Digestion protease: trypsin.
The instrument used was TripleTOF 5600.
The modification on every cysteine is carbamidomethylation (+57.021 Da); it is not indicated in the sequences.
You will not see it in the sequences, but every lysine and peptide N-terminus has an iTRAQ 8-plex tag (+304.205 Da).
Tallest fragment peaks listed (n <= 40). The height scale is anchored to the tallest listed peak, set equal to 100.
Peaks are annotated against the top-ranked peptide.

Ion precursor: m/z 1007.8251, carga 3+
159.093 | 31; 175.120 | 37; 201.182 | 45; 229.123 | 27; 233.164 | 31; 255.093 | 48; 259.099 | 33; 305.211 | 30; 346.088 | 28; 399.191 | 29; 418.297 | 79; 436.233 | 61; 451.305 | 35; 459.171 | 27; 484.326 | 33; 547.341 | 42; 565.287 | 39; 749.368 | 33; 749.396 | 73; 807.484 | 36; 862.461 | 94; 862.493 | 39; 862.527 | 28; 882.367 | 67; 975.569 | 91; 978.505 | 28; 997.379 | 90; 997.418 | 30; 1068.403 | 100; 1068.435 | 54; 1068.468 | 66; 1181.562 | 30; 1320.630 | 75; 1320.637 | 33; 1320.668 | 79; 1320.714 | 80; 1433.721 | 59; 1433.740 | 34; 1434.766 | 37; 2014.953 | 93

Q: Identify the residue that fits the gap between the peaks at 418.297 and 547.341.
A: Measured gap 129.044 versus residue mass 129.043: a match to glutamate (E).

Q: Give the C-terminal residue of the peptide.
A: R (arginine).

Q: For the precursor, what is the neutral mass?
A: 3020.453 Da, the result of (m/z minus 1.00728) times 3.

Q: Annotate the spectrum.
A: y1 = 175.12; y3 = 436.23; y7 = 882.37; y8 = 997.38; y9 = 1068.44; b1 = 418.30; b2 = 547.34; b4 = 749.40; b5 = 862.49; b6 = 975.57; b9 = 1320.64; b10 = 1433.74; internal DDD = 346.09; internal IDDD = 459.17; intact tag = 305.21

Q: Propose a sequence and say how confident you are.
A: LESDLIDDDLFFLLAN(+0.98)DSDEFNR [0.95]

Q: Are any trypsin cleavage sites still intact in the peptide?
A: No, none.

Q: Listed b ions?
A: b1, b2, b4, b5, b6, b9 and b10.

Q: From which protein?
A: Puromycin-sensitive aminopeptidase (Ahy_A03g012627, A0A445DU18), residues 693 to 715.